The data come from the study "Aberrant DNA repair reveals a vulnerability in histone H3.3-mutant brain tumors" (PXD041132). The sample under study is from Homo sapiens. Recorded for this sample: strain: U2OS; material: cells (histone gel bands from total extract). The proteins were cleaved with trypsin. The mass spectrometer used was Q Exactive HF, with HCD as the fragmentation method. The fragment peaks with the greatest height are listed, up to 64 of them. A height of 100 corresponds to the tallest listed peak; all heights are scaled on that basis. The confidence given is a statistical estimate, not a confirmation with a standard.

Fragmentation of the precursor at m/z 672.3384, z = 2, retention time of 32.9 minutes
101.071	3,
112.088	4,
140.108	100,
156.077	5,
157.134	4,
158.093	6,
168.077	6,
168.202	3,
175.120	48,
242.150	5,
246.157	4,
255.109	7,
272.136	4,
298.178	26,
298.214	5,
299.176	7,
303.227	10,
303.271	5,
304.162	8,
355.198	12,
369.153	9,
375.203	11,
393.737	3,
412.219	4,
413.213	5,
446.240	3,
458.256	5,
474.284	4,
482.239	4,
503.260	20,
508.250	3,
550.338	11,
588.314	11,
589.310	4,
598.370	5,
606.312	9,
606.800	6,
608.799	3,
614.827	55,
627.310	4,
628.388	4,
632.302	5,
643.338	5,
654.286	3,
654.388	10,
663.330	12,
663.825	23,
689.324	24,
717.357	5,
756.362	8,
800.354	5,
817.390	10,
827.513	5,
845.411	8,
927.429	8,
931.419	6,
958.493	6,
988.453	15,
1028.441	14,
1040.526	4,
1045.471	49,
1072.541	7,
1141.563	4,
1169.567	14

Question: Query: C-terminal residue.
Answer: Arginine (R)

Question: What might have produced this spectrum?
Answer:
1. DRNLQEGNLER: 99%

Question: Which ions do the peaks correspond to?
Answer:
mz,ion
101.071,immonium Q
112.088,immonium R-NH3
158.093,y1-NH3+
175.120,y1+
255.109,b2-NH3+
272.136,b2+
304.162,y2+
369.153,b3-NH3+
482.239,b4-NH3+
588.314,y5+
606.312,y10-NH3++
614.827,y10++
663.330,precursor-H2O++
663.825,precursor-NH3++
717.357,y6+
756.362,b6+
845.411,y7+
927.429,b8+
958.493,y8+
1040.526,b9+
1072.541,y9+
1141.563,a10+
1169.567,b10+

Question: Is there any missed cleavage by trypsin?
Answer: The chain stayed uncut after R2, which makes 1.

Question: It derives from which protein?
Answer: Transmembrane emp24 domain-containing protein 1 (TMED1, Q13445), residues 182 to 192.

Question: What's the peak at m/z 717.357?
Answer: The peak at m/z 717.357 is assigned to y6+, which represents the last 6 residues (EGNLER), charge 1+.